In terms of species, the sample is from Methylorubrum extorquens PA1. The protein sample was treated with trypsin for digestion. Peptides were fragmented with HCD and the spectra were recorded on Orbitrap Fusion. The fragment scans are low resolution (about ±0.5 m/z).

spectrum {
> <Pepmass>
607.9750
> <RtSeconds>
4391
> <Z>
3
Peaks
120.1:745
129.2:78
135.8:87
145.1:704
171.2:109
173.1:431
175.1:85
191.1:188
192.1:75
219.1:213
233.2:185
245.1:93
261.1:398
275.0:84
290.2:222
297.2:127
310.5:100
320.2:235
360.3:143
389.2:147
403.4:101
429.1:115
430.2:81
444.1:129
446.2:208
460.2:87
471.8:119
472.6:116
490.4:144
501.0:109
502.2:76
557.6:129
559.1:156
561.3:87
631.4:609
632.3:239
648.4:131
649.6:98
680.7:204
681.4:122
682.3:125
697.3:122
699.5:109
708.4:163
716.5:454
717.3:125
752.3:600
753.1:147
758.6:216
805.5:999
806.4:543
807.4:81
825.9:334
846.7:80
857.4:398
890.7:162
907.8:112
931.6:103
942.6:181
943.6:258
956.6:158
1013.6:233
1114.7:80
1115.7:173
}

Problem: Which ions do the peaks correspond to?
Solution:
m/z 175.1: y1+
m/z 460.2: y4+
m/z 805.5: y7+
m/z 942.6: y8+
m/z 471.8: y8++
m/z 1013.6: y9+
m/z 631.4: y11++
m/z 716.5: y13++
m/z 752.3: y14++
m/z 825.9: y15++
m/z 173.1: b2+
m/z 320.2: b3+
m/z 561.3: b6+
m/z 682.3: b13++
m/z 145.1: a2+
m/z 403.4: y3+ or y7++
m/z 708.4: y6+ or b7+
m/z 120.1: immonium F
m/z 806.4: y7+ M+1

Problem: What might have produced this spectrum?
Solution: TAFAAVFTAHPTFGMPR
Probability: 99%